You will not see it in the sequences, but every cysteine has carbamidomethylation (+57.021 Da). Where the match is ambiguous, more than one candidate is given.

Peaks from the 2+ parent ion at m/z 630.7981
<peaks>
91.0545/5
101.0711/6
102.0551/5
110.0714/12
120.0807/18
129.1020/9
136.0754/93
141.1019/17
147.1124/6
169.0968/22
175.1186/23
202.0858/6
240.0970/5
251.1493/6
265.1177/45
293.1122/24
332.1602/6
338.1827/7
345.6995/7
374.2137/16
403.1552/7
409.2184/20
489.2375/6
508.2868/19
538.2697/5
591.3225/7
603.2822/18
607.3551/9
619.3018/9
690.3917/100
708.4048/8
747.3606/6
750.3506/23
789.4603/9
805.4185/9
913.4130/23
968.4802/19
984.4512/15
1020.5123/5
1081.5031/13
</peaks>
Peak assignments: {"y1 +R": 175.1186, "y6": 690.3917, "y6^2": 345.6995, "y7 +D": 805.4185, "y8 +Y": 968.4802, "b2 +YE": 293.1122, "a2": 265.1177, "int(PSF)": 332.1602, "imm E": 102.0551, "imm F": 120.0807, "imm Y": 136.0754}
Proposed peptide: YEYDPSFAIR - highly likely, 90%
Calculated mass: 1259.5823 Da
Error: -0.5 ppm
Share of listed intensity explained: 52%
Bond coverage: 4 of 9
Observed mass: 1259.582 Da

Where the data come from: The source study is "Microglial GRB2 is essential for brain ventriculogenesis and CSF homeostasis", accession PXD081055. The specimen is from Mus musculus. Conditions of this sample: material: whole brain; genotype: wild type (Grb2 fl/fl control). The proteins were cleaved with trypsin. Instrument: Q Exactive Plus; fragmentation: HCD.